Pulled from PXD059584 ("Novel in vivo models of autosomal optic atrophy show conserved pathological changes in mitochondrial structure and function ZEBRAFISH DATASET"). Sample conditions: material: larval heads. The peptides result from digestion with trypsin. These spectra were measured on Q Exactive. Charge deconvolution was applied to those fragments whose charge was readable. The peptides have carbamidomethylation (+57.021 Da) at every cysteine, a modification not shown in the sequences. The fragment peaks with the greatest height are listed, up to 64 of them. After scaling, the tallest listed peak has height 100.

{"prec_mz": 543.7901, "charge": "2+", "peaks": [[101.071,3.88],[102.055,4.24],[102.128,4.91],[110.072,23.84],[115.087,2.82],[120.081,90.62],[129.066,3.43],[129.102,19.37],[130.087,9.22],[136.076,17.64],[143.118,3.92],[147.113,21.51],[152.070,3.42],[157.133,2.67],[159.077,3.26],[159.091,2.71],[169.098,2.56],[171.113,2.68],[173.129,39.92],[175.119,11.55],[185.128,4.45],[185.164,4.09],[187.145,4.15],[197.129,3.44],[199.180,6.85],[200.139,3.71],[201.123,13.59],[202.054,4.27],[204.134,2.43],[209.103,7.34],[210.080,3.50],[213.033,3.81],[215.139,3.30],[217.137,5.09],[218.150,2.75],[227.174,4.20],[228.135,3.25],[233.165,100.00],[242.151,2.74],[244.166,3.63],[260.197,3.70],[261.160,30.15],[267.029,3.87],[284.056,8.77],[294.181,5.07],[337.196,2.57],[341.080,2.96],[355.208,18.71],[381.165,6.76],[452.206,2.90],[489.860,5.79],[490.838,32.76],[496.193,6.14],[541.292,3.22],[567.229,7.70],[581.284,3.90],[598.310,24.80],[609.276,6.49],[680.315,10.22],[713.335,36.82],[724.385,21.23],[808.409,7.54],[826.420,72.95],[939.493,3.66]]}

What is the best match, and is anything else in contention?
FIIDGWHAK
Certainty: 0.99

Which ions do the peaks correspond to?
[(110.072, "H immonium"), (120.081, "F immonium"), (129.102, "y1-H2O"), (130.087, "y1-NH3"), (147.113, "y1"), (159.091, "W immonium"), (199.180, "internal II-CO"), (200.139, "y2-H2O"), (201.123, "y2-NH3"), (209.103, "internal HA"), (218.150, "y2"), (227.174, "internal II"), (233.165, "a2"), (261.160, "b2"), (337.196, "y3-H2O"), (355.208, "y3"), (381.165, "internal GWH"), (452.206, "internal GWHA"), (496.193, "internal DGWH"), (541.292, "y4"), (581.284, "y5-NH3"), (598.310, "y5"), (713.335, "y6"), (808.409, "y7-H2O"), (826.420, "y7"), (939.493, "y8")]

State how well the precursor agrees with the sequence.
By calculation the m/z is 543.7902, which means an error of -0.2 ppm.